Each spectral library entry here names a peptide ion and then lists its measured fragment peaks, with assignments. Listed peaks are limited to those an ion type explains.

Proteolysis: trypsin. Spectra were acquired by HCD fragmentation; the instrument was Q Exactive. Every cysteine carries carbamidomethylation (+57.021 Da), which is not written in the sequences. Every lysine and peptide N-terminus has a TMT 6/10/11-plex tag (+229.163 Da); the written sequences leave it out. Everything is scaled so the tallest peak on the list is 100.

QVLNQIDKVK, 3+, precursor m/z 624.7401
101.07|4 (imm Q),
230.17|100 (tag ion),
330.24|17 (a1),
358.23|39 (b1),
376.28|31 (y1),
416.81|41 (y3^2+),
429.31|7 (a2),
457.30|27 (b2),
474.32|4 (y4^2+),
475.35|11 (y2),
570.39|15 (b3),
619.07|8 (precursor-NH3^3+),
651.92|10 (y7^2+),
684.43|13 (b4),
699.44|6 (b8^2+),
699.94|7 (b8^2+ 13C),
708.46|11 (y8^2+),
748.97|4 (b9^2+),
749.47|5 (b9^2+ 13C),
757.99|9 (y9^2+),
812.49|8 (b5),
832.61|6 (y3),
947.63|7 (y4),
1040.60|14 (b7)
Confidence: firm, 99%

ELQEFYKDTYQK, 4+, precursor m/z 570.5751
101.07|11 (imm Q),
102.06|18 (imm E),
120.08|100 (imm F),
136.08|100 (imm Y),
230.17|79 (tag ion),
244.16|4 (y2-NH3^2+),
331.22|12 (a1),
359.22|45 (b1),
376.28|66 (y1),
444.31|13 (a2),
472.30|55 (b2),
473.30|18 (internal KD),
486.33|5 (y2-H2O),
487.31|22 (y2-NH3),
504.34|47 (y2),
521.33|8 (internal YK),
572.37|9 (a3),
600.36|52 (b3),
620.87|13 (y6^2+),
636.36|17 (internal YKD),
667.41|23 (y3),
693.40|4 (y7-H2O^2+),
698.90|8 (b7^2+),
701.41|13 (a4),
702.41|27 (y7^2+),
712.38|7 (b4-NH3),
729.40|60 (b4),
747.91|6 (b8-NH3^2+),
756.42|20 (b8^2+),
768.45|9 (y4),
775.94|6 (y8^2+),
783.43|6 (internal FYKD),
797.94|14 (b9-H2O^2+),
848.48|5 (a5),
876.47|14 (b5),
883.48|6 (y5)
Confidence: firm, 99%

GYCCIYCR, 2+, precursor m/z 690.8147
112.09|19 (imm R-NH3),
133.04|45 (imm C(cam)),
136.08|51 (imm Y),
158.09|18 (y1-NH3),
175.12|68 (y1),
230.17|100 (tag ion),
287.19|27 (b1),
318.13|21 (y2-NH3),
335.15|11 (y2),
422.27|10 (a2),
450.26|10 (b2),
481.19|14 (y3-NH3),
610.29|30 (b3),
742.33|40 (a4),
770.32|55 (b4),
855.41|19 (a5),
883.40|23 (b5),
931.36|11 (y6),
1046.47|12 (b6)
Confidence: firm, 99%

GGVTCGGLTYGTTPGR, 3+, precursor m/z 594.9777
112.09|6 (imm R-NH3),
133.04|17 (imm C(cam)),
136.08|57 (imm Y),
155.08|10 (internal PG),
158.09|9 (y1-NH3),
175.12|20 (y1),
215.14|9 (internal LT),
230.17|35 (tag ion),
254.15|5 (internal GLT-H2O),
272.16|6 (internal GLT),
275.08|9 (internal CGG),
287.19|6 (b1),
312.17|50 (y3-NH3),
329.20|37 (y3),
344.22|23 (b2),
415.29|23 (a3),
430.24|14 (y4),
443.29|54 (b3),
516.34|7 (a4),
526.32|17 (b4-H2O),
531.29|16 (y5),
544.33|37 (b4),
570.31|12 (y6-H2O),
588.32|83 (y6),
676.37|10 (a5),
704.37|18 (b5),
751.38|45 (y7),
761.39|27 (b6),
790.41|20 (a7),
818.41|100 (b7),
834.42|6 (y8-H2O),
852.43|35 (y8),
903.50|14 (a8),
931.50|12 (b8),
1014.53|11 (b9-H2O)
Confidence: firm, 99%

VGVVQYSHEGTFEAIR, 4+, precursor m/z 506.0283
101.07|13 (imm Q),
102.06|9 (imm E),
110.07|66 (imm H),
120.08|52 (imm F),
136.08|20 (imm Y),
158.09|8 (y1-NH3),
175.12|36 (y1),
197.11|9 (internal SH-CO),
207.09|4 (internal SH-H2O),
225.10|18 (internal SH),
228.14|4 (internal VQ),
230.17|28 (tag ion),
239.12|5 (internal HE-CO),
249.10|5 (internal HE-H2O),
267.11|9 (internal HE),
271.18|6 (y2-NH3),
277.12|4 (internal FE),
288.21|7 (y2),
301.25|11 (a1),
329.24|15 (b1),
342.22|4 (y3-NH3),
354.14|6 (internal SHE),
358.27|5 (a2),
359.24|26 (y3),
370.15|4 (internal YSH-H2O),
386.26|85 (b2),
388.17|5 (internal YSH),
457.34|43 (a3),
470.28|4 (y4-H2O),
485.33|100 (b3),
488.29|20 (y4),
530.27|10 (y9^2+),
550.31|3 (b8^2+),
556.41|5 (a4),
584.40|22 (b4),
614.84|3 (b9^2+),
635.36|7 (y5),
643.35|4 (b10^2+),
684.86|4 (b11-H2O^2+),
710.34|3 (y12-H2O^2+),
710.84|3 (y12-NH3^2+),
712.46|11 (b5),
736.41|4 (y6),
775.42|4 (y7-H2O),
793.43|31 (y7),
904.46|6 (y8-H2O),
922.47|26 (y8),
962.56|6 (b7),
1059.53|4 (y9),
1146.56|7 (y10)
Confidence: firm, 99%